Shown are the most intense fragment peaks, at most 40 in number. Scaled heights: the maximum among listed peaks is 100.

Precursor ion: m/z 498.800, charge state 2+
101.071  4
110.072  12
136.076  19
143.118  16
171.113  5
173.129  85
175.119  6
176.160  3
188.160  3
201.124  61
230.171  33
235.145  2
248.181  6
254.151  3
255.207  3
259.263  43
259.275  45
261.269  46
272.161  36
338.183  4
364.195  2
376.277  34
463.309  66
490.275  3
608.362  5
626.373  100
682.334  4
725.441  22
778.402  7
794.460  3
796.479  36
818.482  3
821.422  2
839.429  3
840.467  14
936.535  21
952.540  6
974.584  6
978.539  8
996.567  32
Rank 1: TVAVYSK[+229.1629]
Probability: 98%
Intensity explained: 64%
Bond coverage: 5 of 6
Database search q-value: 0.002
Order taken from the database: T1-V2
Annotated peaks: 136.076 (Imm-Y); 143.118 (internal-VA-CO); 171.113 (internal-VA); 173.129 (a2+); 201.124 (b2+); 230.171 (whole tag); 254.151 (b3-H2O+); 272.161 (b3+); 376.277 (y1+); 463.309 (y2+); 608.362 (y3-H2O+); 626.373 (y3+); 725.441 (y4+); 796.479 (y5+)

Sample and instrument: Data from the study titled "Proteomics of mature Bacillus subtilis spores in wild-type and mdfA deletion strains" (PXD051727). The sample material stems from Bacillus subtilis PY79. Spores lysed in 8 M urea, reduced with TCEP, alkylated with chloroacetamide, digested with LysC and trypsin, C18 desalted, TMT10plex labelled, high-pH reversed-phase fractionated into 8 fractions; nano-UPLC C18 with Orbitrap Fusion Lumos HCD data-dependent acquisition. Conditions of this sample: strain: PY79; material: mature spores; extract: high pH reversed-phase peptide fraction; fraction: 2. The digestion used trypsin.